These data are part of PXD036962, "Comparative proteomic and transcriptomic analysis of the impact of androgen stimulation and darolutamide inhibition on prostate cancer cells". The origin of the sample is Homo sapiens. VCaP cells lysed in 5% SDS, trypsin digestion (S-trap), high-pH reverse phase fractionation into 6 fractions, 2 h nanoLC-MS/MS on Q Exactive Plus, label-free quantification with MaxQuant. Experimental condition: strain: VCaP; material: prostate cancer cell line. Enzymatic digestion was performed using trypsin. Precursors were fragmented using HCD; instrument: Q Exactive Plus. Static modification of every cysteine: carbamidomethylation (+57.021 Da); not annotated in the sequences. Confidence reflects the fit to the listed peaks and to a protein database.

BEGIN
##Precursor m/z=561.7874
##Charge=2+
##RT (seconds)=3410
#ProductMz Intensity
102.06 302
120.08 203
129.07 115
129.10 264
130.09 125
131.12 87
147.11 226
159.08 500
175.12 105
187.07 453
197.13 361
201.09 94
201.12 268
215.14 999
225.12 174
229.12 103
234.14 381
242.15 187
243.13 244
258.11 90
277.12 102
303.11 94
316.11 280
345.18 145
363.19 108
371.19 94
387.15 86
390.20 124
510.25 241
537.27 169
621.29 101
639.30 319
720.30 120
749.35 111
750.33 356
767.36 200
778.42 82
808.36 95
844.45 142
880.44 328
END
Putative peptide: EILQEFESK
Assignment confidence: 0.99
Modifications: none; Chemical formula: C50H79N11O18; Calculated mass: 1121.5605 Da; Share of listed intensity explained: 62%; Cleavages seen: 7 of 8; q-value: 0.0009; Protein match: DNA excision repair protein ERCC-6 (ERCC6, Q03468); Position in protein: 1449-1457; Species: Homo sapiens; Residues the ladder does not order: E1-I2
Fragment matches:
102.06 → a1
120.08 → imm F
129.10 → y1-H2O
130.09 → y1-NH3
147.11 → y1
215.14 → a2
225.12 → b2-H2O
234.14 → y2
242.15 → int(LQ)
243.13 → b2
258.11 → int(QE)
277.12 → int(EF)
345.18 → y3-H2O
363.19 → y3
371.19 → int(LQE)
510.25 → y4
621.29 → y5-H2O
639.30 → y5
749.35 → y6-H2O
750.33 → y6-NH3
767.36 → y6
880.44 → y7